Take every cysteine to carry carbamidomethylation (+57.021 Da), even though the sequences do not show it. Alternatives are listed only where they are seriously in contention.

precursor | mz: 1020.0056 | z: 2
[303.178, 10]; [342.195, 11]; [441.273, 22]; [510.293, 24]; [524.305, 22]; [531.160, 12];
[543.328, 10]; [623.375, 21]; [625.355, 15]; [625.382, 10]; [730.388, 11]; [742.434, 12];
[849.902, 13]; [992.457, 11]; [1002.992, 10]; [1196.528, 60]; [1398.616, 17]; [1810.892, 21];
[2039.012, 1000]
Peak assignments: precursor = 2039.012; y10 = 1196.528; b5-H2O = 510.293; b4 = 441.273; b6-H2O = 623.375; y16 = 1810.892; y12 = 1398.616; b7 = 742.434; y2 = 303.178
Candidate sequences: {"VELVSITTPDQSEAEHQR": "90%"}
Mods: none | Formula: C85H139N25O33 | Calculated mass: 2037.9967 Da | Share of listed intensity explained: 91% | Bond coverage: 6 of 17 | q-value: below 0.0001 | Source protein: Serine--tRNA ligase (serS, B8GX53) | Location: 339-356 | Precursor neutral mass: 2037.997 Da

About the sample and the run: Organism: Caulobacter vibrioides NA1000. The digesting enzyme was trypsin. Acquisition was done on timsTOF Pro.